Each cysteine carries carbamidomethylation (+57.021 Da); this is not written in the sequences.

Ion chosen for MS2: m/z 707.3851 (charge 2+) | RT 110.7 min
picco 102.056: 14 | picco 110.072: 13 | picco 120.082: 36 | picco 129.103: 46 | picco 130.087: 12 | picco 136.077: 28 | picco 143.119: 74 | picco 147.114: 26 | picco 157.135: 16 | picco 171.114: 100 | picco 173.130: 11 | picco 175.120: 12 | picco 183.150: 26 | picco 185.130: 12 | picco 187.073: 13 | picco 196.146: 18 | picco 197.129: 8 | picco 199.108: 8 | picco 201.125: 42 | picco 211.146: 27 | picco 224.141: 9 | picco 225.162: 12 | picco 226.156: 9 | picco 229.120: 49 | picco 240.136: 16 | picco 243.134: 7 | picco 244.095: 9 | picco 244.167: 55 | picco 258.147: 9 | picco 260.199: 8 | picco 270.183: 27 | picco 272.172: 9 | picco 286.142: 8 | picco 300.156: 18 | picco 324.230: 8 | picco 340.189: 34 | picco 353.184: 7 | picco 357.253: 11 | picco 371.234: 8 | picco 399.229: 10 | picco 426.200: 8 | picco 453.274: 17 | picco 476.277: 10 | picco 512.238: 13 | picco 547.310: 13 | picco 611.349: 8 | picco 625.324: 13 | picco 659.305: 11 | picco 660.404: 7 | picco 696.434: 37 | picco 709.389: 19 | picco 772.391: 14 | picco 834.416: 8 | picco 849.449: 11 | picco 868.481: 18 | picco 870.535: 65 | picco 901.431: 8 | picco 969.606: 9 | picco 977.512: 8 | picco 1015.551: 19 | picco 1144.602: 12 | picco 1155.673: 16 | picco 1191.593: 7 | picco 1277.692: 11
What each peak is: b2 171.114, a2 143.119, y2 244.167, y1-H2O 129.103, y6 696.434, F immonium 120.082, int. PIE 340.189, b3 270.183, y1 147.114, y9 1015.551, y8 868.481, int. PIEI 453.274, E immonium 102.056, y10 1144.602, y1-NH3 130.087, y3 357.253, b4 399.229, y2-H2O 226.156, a4 371.234
Peptide candidates:
- AVVEFGDPIEIPK | 0.90
Modified residues: none
Monoisotopic mass: 1412.7551 Da
Error: +0.4 ppm
Share of listed intensity explained: 46%
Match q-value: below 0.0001
Taxon: Candida albicans
Probable second peptide in the scan: GSIGEVPIIASELK (2+, m/z 706.91): b3 258.147, y2 260.199, y4 476.277, y5 547.310, y8 870.535, y9 969.606, y11 1155.673

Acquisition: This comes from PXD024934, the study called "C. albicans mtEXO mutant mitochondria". The sample originates from Candida albicans. Sample details: material: isolated mitochondria; extract: FASP trypsin digest. Protein digestion was performed with trypsin. Fragmentation by HCD; spectra measured on LTQ Orbitrap Elite.